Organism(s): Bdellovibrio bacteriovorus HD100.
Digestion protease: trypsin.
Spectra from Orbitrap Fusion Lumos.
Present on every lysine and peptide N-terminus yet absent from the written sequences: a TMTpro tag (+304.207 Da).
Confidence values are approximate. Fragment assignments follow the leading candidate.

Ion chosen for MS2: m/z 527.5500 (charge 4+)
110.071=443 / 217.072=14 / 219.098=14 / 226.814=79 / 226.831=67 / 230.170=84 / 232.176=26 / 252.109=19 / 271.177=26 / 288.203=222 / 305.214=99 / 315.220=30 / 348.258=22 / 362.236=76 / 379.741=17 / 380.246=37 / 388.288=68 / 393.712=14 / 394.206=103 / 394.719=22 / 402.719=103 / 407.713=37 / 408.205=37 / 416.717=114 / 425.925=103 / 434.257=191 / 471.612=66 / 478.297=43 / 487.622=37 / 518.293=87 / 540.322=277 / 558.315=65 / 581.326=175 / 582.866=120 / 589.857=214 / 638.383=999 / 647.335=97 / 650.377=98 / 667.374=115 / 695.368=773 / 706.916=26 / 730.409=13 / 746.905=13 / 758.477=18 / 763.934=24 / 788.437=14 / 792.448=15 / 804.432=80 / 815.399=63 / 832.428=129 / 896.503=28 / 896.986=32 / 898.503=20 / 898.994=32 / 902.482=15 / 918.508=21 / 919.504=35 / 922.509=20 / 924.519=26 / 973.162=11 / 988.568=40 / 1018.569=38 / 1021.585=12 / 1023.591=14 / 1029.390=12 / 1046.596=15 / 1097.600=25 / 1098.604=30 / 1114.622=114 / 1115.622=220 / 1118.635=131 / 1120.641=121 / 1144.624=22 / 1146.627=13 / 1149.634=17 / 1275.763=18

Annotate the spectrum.
110.071 -> immonium H | 252.109 -> internal NH | 271.177 -> y2-NH3 | 288.203 -> y2 | 305.214 -> tag ion | 407.713 -> b4-H2O 2+ | 408.205 -> b4-NH3 2+ | 416.717 -> b4 2+ | 425.925 -> y8 3+ | 434.257 -> b1 | 471.612 -> y9 3+ | 487.622 -> b7 3+ | 518.293 -> y4 | 540.322 -> y6 2+ | 581.326 -> b2 | 589.857 -> y7 2+ | 638.383 -> y8 2+ | 647.335 -> y5 | 667.374 -> a3 | 695.368 -> b3 | 706.916 -> y9 2+ | 758.477 -> internal PVKE | 763.934 -> y10 2+ | 804.432 -> a4 | 815.399 -> b4-NH3 | 832.428 -> b4 | 988.568 -> internal PVKETE | 1275.763 -> y8

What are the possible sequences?
EFNHPVKETELR - 99%

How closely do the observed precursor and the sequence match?
Taking 527.5502 as the calculated m/z, the error equals -0.5 ppm.